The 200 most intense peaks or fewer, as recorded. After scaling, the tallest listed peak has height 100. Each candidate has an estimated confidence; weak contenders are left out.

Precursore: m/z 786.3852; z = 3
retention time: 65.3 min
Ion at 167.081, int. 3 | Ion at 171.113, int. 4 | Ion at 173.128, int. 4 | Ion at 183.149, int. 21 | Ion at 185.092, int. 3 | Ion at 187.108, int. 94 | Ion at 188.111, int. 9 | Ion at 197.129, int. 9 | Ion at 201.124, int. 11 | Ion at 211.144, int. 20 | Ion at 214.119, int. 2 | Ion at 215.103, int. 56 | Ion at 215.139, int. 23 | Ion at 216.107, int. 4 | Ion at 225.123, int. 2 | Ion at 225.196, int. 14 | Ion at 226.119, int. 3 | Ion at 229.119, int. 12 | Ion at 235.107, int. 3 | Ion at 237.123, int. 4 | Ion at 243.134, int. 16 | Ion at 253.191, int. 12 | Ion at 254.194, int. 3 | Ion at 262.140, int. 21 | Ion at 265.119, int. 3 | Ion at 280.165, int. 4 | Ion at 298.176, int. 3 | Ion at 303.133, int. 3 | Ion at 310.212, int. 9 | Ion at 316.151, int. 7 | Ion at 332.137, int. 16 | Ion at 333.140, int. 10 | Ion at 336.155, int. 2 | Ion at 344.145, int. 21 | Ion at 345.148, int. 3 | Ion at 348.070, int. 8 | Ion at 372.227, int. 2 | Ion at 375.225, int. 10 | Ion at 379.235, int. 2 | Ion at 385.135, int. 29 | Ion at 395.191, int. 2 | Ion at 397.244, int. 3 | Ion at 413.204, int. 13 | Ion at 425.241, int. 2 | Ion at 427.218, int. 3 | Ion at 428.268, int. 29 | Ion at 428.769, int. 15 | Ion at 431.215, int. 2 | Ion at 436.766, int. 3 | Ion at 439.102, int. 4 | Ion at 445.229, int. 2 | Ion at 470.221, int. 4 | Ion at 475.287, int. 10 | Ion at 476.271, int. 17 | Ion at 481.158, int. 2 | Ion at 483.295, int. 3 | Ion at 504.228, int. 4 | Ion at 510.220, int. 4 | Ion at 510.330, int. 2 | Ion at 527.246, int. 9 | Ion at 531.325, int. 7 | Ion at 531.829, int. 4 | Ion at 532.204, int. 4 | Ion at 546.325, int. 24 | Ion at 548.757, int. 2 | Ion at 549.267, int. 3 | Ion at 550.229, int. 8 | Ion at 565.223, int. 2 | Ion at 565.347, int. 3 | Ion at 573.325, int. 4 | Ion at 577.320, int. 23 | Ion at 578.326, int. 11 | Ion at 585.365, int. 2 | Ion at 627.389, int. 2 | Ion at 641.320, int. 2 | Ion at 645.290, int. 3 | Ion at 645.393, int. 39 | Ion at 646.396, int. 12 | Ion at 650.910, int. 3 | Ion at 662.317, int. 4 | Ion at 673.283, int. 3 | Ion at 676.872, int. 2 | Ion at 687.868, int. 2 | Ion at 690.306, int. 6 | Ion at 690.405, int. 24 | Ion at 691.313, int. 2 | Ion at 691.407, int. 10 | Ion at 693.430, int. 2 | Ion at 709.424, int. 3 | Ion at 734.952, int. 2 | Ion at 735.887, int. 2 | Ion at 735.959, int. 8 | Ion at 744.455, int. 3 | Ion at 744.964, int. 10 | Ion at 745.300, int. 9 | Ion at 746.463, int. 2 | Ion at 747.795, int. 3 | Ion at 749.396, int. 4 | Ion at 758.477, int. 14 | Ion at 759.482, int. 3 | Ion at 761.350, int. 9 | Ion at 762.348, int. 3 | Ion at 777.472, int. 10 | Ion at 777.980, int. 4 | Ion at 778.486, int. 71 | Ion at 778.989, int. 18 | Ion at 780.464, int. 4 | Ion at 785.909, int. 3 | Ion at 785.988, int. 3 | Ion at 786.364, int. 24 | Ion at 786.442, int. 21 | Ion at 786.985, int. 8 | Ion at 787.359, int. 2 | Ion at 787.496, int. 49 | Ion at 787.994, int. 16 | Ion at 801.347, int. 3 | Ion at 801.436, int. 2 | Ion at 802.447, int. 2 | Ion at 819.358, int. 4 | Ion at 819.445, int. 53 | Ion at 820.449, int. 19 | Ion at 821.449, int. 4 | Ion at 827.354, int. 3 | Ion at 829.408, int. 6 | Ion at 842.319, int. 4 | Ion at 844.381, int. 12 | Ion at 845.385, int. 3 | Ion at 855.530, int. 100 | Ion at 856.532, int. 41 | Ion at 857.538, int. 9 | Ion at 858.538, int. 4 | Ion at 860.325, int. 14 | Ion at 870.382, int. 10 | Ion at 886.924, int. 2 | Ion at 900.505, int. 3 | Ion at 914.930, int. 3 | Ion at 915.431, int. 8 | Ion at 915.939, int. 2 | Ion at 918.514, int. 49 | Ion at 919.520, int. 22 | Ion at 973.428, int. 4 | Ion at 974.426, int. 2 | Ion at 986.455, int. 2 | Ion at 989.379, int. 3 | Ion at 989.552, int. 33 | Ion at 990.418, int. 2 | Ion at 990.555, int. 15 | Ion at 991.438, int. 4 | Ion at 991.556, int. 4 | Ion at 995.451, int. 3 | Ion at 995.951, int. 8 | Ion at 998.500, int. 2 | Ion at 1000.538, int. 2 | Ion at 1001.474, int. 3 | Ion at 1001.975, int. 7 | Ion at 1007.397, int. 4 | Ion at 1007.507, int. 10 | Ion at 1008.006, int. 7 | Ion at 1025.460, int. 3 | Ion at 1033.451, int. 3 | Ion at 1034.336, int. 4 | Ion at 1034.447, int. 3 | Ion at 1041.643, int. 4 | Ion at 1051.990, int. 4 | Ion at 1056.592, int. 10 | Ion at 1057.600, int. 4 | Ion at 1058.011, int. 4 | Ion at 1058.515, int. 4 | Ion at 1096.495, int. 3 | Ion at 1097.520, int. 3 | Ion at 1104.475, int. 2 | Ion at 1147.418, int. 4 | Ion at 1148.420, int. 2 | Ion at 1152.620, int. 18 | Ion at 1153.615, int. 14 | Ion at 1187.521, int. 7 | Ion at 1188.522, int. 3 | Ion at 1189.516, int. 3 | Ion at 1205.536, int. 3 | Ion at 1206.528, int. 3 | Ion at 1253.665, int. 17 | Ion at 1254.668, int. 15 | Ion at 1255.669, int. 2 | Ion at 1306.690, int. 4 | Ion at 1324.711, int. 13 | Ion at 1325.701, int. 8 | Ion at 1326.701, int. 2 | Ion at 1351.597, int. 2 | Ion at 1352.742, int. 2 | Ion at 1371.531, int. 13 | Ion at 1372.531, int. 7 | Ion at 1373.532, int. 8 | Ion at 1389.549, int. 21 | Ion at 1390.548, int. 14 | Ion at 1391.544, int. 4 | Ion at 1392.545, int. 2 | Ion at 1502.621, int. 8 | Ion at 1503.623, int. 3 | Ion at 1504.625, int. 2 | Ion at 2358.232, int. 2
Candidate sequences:
1. DVEPSLDNYATYAVEITTIDK 0.99
Modifications: none
Theoretical neutral mass: 2356.1322 Da
Mass error: +0.7 ppm
Backbone bonds with an ion: 15 of 20
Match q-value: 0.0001
Species: Synechocystis sp.
Precursor neutral mass: 2356.134 Da
Assignments: a2 187.108, a2 13C 188.111, b2 215.103, b2 13C 216.107, y2 262.140, internal PSL-H2O 280.165, internal PSL 298.176, a3 316.151, internal YAT 336.155, b3 344.145, b3 13C 345.148, y3 375.225, internal VEPS 413.204, internal EPSL 427.218, internal TTID 431.215, internal EITT 445.229, y4 476.271, b5-H2O 510.220, internal PSLDN 527.246, y5 577.320, y5 13C 578.326, b6 641.320, internal PSLDNY 690.306, y6 690.405, internal PSLDNY 13C 691.313, y6 13C 691.407, y7-H2O 801.436, y7-H2O 13C 802.447, y7 819.445, y7 13C 820.449, y7 13C2 821.449, b8 870.382, y8-H2O 900.505, y8 918.514, y8 13C 919.520, y9 989.552, y9 13C 990.555, y9 13C2 991.556, y18-H2O^2 998.500, y18^2 1007.507, y18^2 13C 1008.006, b9 1033.451, b9 13C 1034.447, y10 1152.620, y10 13C 1153.615, b11-H2O 1187.521, b11-H2O 13C 1188.522, b11-H2O 13C2 1189.516, b11 1205.536, y11 1253.665, y11 13C 1254.668, y11 13C2 1255.669, y12-H2O 1306.690, y12 1324.711

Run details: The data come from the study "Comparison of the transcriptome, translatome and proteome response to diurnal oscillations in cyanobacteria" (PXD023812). This one is from Synechocystis sp. PCC 6803 substr. GT-I. Recorded for this sample: strain: PCC 6803 substrain GT-I; material: cells; medium: BG-11; setting: turbidostat photobioreactor, artificial day-night light regime, 7% CO2. Digest: trypsin. Tandem mass spectra were obtained on Q Exactive HF by means of HCD fragmentation.